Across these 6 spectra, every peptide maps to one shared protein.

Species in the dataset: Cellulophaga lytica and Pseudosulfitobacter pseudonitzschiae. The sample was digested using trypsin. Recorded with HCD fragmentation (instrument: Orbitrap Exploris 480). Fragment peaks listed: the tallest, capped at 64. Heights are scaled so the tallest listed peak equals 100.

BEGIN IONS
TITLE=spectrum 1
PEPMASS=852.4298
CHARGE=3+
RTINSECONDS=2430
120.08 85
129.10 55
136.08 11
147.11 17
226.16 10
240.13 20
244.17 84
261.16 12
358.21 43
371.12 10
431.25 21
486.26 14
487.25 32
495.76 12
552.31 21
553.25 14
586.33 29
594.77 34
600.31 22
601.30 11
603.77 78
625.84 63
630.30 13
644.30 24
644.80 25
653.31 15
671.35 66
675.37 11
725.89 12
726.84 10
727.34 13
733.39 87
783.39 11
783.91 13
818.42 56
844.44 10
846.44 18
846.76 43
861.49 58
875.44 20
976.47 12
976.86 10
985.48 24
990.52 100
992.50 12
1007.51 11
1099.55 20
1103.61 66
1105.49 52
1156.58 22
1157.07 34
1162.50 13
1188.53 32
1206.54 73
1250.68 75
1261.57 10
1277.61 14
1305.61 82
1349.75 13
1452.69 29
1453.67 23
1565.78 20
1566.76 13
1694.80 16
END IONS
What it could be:
- RESLNAFGDDTVFLEKFVENPK [very high, 99%]
Labelled peaks:
120.08: Imm-F
129.10: y1-H2O
147.11: y1
226.16: y2-H2O
244.17: y2
261.16: int(FL)
358.21: y3
431.25: y7++
486.26: b4
487.25: y4
495.76: y8++
552.31: y9++
553.25: b10++
586.33: y5
594.77: b11-H2O++
600.31: b5
603.77: b11++
625.84: y10++
644.30: b12-H2O++
644.80: b12-NH3++
653.31: b12++
671.35: b6
675.37: y11++
725.89: y12++
726.84: b13++
727.34: b13++ isotope
733.39: y6
783.39: b14++
818.42: b7
844.44: y7-NH3
846.44: prec-H2O+++
846.76: prec-NH3+++
861.49: y7
875.44: b8
976.47: b17-H2O++
985.48: b17++
990.52: y8
1099.55: b19++
1103.61: y9
1105.49: b10
1156.58: b20++
1188.53: b11-H2O
1206.54: b11
1250.68: y10
1277.61: a12
1305.61: b12
1349.75: y11
1452.69: b13
1565.78: b14
1694.80: b15

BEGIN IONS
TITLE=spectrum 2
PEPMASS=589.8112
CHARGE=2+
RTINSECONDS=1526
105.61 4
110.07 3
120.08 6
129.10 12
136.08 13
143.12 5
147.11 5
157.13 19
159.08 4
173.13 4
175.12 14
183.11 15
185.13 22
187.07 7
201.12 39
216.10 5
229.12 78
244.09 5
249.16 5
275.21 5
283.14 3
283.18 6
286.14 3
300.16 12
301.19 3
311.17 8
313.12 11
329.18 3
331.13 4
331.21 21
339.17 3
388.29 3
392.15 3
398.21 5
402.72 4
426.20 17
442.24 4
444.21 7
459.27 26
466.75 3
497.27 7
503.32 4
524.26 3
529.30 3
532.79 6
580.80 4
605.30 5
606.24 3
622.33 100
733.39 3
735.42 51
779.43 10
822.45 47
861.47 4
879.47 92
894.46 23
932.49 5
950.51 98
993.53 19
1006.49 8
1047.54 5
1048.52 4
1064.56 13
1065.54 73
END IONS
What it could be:
- LDAGSIYQGVR [very high, 99%]
Labelled peaks:
136.08: Imm-Y
159.08: int(DA-CO)
175.12: y1
187.07: int(DA)
201.12: a2
216.10: int(AGS)
229.12: b2
244.09: int(DAG)
300.16: b3
329.18: int(AGSI)
331.13: int(DAGS)
331.21: y3
339.17: b4-H2O
402.72: y7-H2O++
426.20: b5-H2O
442.24: y4-NH3
444.21: b5
459.27: y4
466.75: y9-H2O++
524.26: y10-H2O++
580.80: prec-H2O++
605.30: y5-NH3
622.33: y5
735.42: y6
822.45: y7
861.47: y8-H2O
879.47: y8
932.49: y9-H2O
950.51: y9
1065.54: y10

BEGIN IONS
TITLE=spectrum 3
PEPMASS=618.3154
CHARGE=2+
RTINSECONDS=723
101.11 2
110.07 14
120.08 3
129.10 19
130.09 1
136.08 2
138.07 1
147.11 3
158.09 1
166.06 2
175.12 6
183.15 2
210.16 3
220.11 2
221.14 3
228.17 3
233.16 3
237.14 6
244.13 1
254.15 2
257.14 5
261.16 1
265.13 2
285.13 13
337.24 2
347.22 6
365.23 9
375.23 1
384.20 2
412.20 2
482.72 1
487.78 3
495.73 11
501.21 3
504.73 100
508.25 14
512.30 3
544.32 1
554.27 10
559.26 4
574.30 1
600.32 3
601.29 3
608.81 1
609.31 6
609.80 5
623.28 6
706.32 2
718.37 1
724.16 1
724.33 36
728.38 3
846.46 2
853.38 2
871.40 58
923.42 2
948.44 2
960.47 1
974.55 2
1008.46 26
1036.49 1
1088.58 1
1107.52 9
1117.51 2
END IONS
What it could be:
- KVHFTDTTMR [very high, 99%]
Labelled peaks:
101.11: a1
110.07: Imm-H
120.08: Imm-F
158.09: y1-NH3
175.12: y1
210.16: b2-H2O
228.17: b2
237.14: int(VH)
257.14: int(HF-CO)
285.13: int(HF)
337.24: a3
347.22: b3-H2O
365.23: b3
384.20: int(VHF)
495.73: y8-H2O++
501.21: int(HFTD)
504.73: y8++
508.25: y4
512.30: b4
554.27: y9++
609.31: prec-H2O++
609.80: prec-NH3++
623.28: y5
706.32: y6-H2O
724.33: y6
728.38: b6
853.38: y7-H2O
871.40: y7
1008.46: y8
1107.52: y9

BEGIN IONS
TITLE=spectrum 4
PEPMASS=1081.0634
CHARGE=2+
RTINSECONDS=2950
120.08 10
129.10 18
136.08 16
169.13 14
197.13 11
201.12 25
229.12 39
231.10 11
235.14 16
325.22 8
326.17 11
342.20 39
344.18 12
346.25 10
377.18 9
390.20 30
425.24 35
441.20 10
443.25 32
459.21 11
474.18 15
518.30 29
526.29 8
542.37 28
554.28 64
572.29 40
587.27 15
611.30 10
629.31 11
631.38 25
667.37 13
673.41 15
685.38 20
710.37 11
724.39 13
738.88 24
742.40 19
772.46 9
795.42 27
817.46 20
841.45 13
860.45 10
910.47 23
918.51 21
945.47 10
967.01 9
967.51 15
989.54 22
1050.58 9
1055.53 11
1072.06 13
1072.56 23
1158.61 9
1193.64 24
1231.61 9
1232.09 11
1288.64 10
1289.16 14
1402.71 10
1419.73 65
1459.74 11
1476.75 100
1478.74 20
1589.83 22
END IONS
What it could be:
- DLLTELGPEGFATWLKNEK [very high, 99%]
Labelled peaks:
120.08: Imm-F
129.10: y1-H2O
201.12: a2
229.12: b2
231.10: int(TE)
326.17: int(LTE-H2O)
342.20: b3
344.18: int(LTE)
377.18: int(GFAT)
390.20: y3
425.24: b4-H2O
443.25: b4
518.30: y4
554.28: b5-H2O
572.29: b5
631.38: y5
667.37: b6-H2O
685.38: b6
710.37: y12++
724.39: b7-H2O
738.88: y13++
742.40: b7
795.42: y14++
817.46: y6
910.47: y16++
918.51: y7
967.01: y17++
967.51: y17++ isotope
989.54: y8
1072.06: prec-H2O++
1072.56: prec-NH3++
1193.64: y10
1402.71: y12-NH3
1419.73: y12
1459.74: y13-NH3
1476.75: y13
1589.83: y14

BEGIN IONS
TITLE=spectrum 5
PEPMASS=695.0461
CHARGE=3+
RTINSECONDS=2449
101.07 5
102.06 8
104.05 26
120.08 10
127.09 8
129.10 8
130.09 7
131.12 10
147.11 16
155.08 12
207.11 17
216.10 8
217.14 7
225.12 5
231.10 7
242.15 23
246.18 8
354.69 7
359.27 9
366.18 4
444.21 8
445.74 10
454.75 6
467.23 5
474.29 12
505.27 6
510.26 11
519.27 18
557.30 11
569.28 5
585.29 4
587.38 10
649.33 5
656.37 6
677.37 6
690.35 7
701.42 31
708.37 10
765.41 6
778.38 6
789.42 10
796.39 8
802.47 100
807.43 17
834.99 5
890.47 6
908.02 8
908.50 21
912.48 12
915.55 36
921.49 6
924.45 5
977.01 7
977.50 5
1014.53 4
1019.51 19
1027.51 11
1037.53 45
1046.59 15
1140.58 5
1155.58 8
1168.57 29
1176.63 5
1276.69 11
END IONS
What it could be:
- IQVEHTVTEMITNIDLVK [very high, 99%]
Labelled peaks:
101.07: Imm-Q
102.06: Imm-E
104.05: Imm-M
129.10: y1-H2O
130.09: y1-NH3
147.11: y1
216.10: int(TN)
225.12: b2-NH3
231.10: int(TE)
242.15: b2
246.18: y2
354.69: b6++
359.27: y3
366.18: int(VEH)
444.21: int(TNID)
445.74: b8-H2O++
454.75: b8++
467.23: int(VEHT)
474.29: y4
510.26: b9-H2O++
519.27: b9++
587.38: y5
701.42: y6
708.37: b6
789.42: b7-H2O
802.47: y7
807.43: b7
890.47: b8-H2O
912.48: y16-H2O++
915.55: y8
921.49: y16++
977.01: y17-NH3++
1019.51: b9-H2O
1037.53: b9
1046.59: y9
1140.58: a10
1168.57: b10
1276.69: y11

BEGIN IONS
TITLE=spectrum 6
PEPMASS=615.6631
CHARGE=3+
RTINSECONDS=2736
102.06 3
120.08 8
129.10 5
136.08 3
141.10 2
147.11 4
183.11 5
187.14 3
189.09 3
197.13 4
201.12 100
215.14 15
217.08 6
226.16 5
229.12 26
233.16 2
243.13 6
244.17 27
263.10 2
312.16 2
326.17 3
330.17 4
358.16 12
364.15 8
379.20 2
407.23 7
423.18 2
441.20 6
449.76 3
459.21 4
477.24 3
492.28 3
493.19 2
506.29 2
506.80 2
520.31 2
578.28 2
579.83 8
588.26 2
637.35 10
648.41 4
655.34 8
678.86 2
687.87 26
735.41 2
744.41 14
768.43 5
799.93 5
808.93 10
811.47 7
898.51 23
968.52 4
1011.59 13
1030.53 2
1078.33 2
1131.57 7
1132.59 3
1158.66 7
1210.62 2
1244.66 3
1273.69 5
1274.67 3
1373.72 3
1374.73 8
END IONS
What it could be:
- DLEITDFLSYKLYPK [very high, 99%]
Labelled peaks:
102.06: Imm-E
120.08: Imm-F
129.10: y1-H2O
136.08: Imm-Y
147.11: y1
187.14: int(IT-CO)
189.09: int(TD-CO)
197.13: int(IT-H2O)
201.12: a2
215.14: int(IT)
217.08: int(TD)
226.16: y2-H2O
229.12: b2
243.13: int(LE)
244.17: y2
263.10: int(DF)
330.17: a3
358.16: b3
364.15: int(TDF)
379.20: int(SYK)
407.23: y3
449.76: y7++
459.21: int(EITD)
477.24: int(ITDF)
492.28: int(LSYK)
506.29: y8++
520.31: y4
579.83: y9++
637.35: y10++
648.41: y5
678.86: y11-H2O++
687.87: y11++
735.41: y12-H2O++
744.41: y12++
799.93: y13-H2O++
808.93: y13++
811.47: y6
898.51: y7
1011.59: y8
1158.66: y9
1273.69: y10
1374.73: y11

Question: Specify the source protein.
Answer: Pyruvate carboxylase (Celly_0558, F0RAK0, Cellulophaga lytica).

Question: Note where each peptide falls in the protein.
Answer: RESLNAFGDDTVFLEKFVENPK (188-209), IQVEHTVTEMITNIDLVK (295-312), LDAGSIYQGVR (376-386), DLLTELGPEGFATWLKNEK (513-531), KVHFTDTTMR (532-541), DLEITDFLSYKLYPK (973-987).

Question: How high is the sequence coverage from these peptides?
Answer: The peptides cover 95 of the 1150 residues, i.e. 8%.